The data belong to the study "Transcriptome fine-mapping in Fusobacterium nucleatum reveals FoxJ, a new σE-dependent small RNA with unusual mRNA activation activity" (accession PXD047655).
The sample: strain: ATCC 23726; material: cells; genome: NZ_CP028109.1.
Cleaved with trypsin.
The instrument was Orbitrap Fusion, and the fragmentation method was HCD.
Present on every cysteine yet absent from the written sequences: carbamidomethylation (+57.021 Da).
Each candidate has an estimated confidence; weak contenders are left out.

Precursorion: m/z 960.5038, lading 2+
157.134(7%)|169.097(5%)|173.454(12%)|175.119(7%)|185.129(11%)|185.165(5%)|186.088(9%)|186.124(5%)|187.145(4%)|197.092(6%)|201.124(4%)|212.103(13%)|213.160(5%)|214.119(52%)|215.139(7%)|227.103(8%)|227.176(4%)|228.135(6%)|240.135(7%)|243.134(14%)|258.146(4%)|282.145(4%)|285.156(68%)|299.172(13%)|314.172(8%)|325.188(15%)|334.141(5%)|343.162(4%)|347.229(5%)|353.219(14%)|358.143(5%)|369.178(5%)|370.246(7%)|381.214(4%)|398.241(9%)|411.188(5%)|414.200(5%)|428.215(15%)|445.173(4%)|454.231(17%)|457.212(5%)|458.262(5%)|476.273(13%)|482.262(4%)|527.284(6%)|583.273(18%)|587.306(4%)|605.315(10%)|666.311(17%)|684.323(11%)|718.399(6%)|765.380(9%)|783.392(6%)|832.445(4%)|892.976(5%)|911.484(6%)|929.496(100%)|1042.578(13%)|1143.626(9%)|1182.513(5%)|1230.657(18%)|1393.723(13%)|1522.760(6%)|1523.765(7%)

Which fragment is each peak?
347.229 is y3, 476.273 is y4, 605.315 is y5, 718.399 is y6, 832.445 is y7, 929.496 is y8, 1042.578 is y9, 1143.626 is y10, 1230.657 is y11, 1393.723 is y12, 1522.760 is y13, 214.119 is b2, 285.156 is b3, 398.241 is b4, 527.284 is b5, 458.262 is y4-H2O, 587.306 is y5-H2O, 911.484 is y8-H2O, 197.092 is b2-NH3, 381.214 is b4-NH3, 186.124 is a2, 370.246 is a4, 157.134 is internal-AL-CO, 185.129 is internal-AL, 186.088 is internal-NA, 187.145 is internal-TI-CO, 201.124 is internal-TV, 212.103 is internal-PN, 215.139 is internal-TI, 228.135 is internal-NL, 243.134 is internal-LE, 299.172 is internal-NAL, 314.172 is internal-ALE, 325.188 is internal-IPN, 428.215 is internal-NALE, 454.231 is internal-PNLE, 583.273 is internal-PNLEE, 684.323 is internal-PNLEET, 1523.765 is y13 iso1

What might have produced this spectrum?
- VNALEYSTIPNLEETVK, probability 99%

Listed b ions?
b2, b3, b4 and b5.

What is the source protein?
V-type ATP synthase subunit D (atpD, Q8RI80), residues 167 to 183.

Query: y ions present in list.
y3, y4, y5, y6, y7, y8, y9, y10, y11, y12 and y13.